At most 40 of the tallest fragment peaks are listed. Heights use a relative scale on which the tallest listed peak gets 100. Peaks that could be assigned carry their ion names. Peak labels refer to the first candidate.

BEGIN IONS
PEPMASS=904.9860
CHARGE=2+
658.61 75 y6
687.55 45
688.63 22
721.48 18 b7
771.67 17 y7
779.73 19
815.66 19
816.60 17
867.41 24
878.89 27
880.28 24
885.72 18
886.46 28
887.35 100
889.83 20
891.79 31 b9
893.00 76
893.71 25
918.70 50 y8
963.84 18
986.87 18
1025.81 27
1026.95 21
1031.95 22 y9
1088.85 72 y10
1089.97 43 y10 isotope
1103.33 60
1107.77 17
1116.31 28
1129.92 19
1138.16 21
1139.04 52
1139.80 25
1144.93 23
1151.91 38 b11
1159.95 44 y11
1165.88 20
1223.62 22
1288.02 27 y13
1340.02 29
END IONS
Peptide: W[Trp->Kynurenin]AM[Oxidation]LGAAGIFIPEALTK
Match probability: 40%
Other candidates: none close

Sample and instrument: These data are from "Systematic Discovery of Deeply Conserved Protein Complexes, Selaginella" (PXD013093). Species sampled: Selaginella moellendorffii. Sample details: run type: fraction series; material: green tissue; extract: native protein extract, size exclusion chromatography; fraction: SEC fraction 06. Peptides were generated by digestion with trypsin. The spectra were recorded on Orbitrap Fusion Lumos. Low-resolution MS/MS; allow 0.5 m/z on fragment masses.